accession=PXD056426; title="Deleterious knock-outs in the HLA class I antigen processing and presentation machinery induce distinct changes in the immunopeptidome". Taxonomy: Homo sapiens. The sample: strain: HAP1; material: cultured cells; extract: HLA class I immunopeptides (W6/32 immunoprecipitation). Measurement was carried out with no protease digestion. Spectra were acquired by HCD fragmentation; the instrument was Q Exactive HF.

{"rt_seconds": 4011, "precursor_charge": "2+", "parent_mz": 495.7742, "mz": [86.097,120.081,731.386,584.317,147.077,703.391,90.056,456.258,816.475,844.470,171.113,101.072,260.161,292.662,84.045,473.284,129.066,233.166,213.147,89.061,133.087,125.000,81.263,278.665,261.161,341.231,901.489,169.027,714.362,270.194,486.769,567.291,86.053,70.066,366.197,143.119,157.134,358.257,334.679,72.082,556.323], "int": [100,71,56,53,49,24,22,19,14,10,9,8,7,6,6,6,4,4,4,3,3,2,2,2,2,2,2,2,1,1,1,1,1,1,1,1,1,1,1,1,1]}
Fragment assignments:
immonium Q-NH3	84.05
immonium L/I	86.10
y(1)	90.06
immonium Q	101.07
immonium F	120.08
y(2)-H2O	129.07
int(LG-CO)	143.12
y(2)	147.08
int(LG)	171.11
int(FL-CO)	233.17
y(3)	260.16
int(FL)	261.16
b(2)	270.19
b(5)++	292.66
b(3)	341.23
b(6)++	366.20
b(4)	456.26
parent-H2O++	486.77
a(5)	556.32
b(5)-NH3	567.29
b(5)	584.32
a(6)	703.39
b(6)-NH3	714.36
b(6)	731.39
a(7)	816.48
b(7)	844.47
b(8)	901.49
Proposed peptide: RIADQFLGA [almost certain]
Elemental formula: C44H71N13O13; Cleavages seen: 7 of 8; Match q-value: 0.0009; Protein match: Lysine-specific histone demethylase 1A (KDM1A, O60341); Protein's organism: Homo sapiens; Order not fixed by the main ion series: R1-I2